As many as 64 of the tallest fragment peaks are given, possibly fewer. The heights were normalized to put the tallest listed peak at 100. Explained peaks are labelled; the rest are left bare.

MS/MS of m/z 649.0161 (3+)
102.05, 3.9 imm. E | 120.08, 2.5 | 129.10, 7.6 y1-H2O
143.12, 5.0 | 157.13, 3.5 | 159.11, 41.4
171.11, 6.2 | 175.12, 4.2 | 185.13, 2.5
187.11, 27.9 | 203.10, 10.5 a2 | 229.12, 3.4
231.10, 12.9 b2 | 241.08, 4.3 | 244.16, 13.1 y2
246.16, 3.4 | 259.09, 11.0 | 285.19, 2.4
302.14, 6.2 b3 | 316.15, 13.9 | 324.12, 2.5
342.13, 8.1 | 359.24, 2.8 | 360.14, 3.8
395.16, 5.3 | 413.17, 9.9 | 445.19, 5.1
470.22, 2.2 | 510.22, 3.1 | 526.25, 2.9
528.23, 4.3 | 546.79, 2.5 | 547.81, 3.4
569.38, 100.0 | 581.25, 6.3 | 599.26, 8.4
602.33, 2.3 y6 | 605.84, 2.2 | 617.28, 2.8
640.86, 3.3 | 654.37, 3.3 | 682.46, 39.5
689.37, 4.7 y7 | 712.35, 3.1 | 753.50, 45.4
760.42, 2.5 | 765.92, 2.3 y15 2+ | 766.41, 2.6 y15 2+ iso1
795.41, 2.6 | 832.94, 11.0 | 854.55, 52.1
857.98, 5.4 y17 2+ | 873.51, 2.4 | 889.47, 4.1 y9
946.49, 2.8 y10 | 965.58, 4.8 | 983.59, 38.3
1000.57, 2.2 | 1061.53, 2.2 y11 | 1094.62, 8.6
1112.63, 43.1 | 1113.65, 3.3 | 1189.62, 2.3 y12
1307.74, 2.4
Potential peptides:
#1 TEALDLIKDGTVSGGMIPK [0.90]
Mods: none; Explained intensity: 13%; Cleavages seen: 10 of 18; Measured neutral mass: 1944.026 Da
Probably mixed in: SVEETALPLLAR [z=2] - y1 175.12, b2 187.11, y2 246.16, b3 316.15, y3 359.24, b4 445.19, y5 569.38, b6 617.28, y6 682.46, y7 753.50, y8 854.55, y9 983.59, y10 1112.63

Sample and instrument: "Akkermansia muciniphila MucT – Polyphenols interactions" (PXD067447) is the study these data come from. This one is from Akkermansia muciniphila ATCC BAA-835. Sample conditions: strain: MucT (ATCC BAA-835); material: cells; medium: basal medium; treatment: vehicle control; time: 21 h. Enzyme used for proteolysis: trypsin. Spectra from Orbitrap Exploris 480, fragmentation method HCD.